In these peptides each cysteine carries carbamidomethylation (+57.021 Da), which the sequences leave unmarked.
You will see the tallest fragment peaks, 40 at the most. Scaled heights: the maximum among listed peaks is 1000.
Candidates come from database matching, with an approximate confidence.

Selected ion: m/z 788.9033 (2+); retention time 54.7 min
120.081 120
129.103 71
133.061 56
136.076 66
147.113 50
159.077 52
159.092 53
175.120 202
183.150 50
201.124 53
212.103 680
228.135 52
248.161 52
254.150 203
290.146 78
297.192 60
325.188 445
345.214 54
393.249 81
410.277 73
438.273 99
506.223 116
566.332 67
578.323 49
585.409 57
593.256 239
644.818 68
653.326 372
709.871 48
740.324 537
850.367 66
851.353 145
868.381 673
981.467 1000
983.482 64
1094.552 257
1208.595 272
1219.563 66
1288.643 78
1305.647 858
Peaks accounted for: 175.12 (y1), 290.15 (y2), 506.22 (y4), 593.26 (y5), 740.32 (y6), 868.38 (y7), 981.47 (y8), 1094.55 (y9), 1208.60 (y10), 1305.65 (y11), 653.33 (y11^2), 709.87 (y12^2), 159.08 (b2), 850.37 (y7-H2O), 851.35 (y7-NH3), 644.82 (y11-NH3^2), 254.15 (b3-H2O), 201.12 (SL internal), 212.10 (PN internal), 228.14 (NI internal), 325.19 (LPN internal), 438.27 (LPNI internal), 566.33 (PNILQ internal), 120.08 (imm(F))
ID: ASLPNILQFSSEDR (0.99)
Modifications: none; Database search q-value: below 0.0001; Measured neutral mass: 1575.792 Da

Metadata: The specimen is from Fusarium graminearum. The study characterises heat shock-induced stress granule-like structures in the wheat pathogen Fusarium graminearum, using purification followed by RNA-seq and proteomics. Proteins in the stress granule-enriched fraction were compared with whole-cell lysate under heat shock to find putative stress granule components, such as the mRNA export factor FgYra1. Recorded for this sample: extract: stress granule-enriched fraction. Digestion protease: trypsin. Instrument | Q Exactive.